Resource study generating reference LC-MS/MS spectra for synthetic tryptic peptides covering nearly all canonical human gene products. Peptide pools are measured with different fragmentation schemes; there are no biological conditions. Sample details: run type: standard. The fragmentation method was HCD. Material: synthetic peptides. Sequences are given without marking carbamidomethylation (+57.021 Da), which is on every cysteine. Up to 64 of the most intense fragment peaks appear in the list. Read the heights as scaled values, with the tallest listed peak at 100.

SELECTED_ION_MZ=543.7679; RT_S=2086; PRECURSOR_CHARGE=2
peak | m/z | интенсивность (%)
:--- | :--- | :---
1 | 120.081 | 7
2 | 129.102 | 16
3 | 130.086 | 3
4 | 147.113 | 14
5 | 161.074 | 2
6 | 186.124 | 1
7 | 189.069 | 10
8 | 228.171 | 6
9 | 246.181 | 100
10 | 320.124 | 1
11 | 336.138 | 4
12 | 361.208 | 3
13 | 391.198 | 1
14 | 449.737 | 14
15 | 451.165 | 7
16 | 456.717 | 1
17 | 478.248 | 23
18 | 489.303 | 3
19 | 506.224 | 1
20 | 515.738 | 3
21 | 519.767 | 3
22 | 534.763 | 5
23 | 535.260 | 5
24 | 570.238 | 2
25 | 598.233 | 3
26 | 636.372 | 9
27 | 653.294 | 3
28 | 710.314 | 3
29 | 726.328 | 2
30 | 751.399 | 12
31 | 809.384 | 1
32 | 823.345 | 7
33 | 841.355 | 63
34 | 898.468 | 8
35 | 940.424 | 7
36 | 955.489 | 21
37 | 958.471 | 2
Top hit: MGFDFKDVK - 99%
Molecular formula: C50H75N11O14S
Calculated mass: 1085.5216 Da
Intensity explained: 95%
Backbone bonds with an ion: 8 of 8
Precursor neutral mass: 1085.521 Da
Ions assigned: 147.11 [y1] | 246.18 [y2] | 361.21 [y3] | 489.30 [y4] | 636.37 [y5] | 751.40 [y6] | 898.47 [y7] | 449.74 [y7(2+)] | 955.49 [y8] | 478.25 [y8(2+)] | 189.07 [b2] | 336.14 [b3] | 451.17 [b4] | 598.23 [b5] | 726.33 [b6] | 841.36 [b7] | 940.42 [b8] | 129.10 [y1-H2O] | 130.09 [y1-NH3] | 228.17 [y2-H2O] | 823.35 [b7-H2O] | 161.07 [a2] | 570.24 [a5] | 534.76 [precursor-H2O(2+)] | 535.26 [precursor-NH3(2+)] | 320.12 [internal GFD] | 391.20 [internal DFK] | 506.22 [internal DFKD] | 120.08 [imm(F)]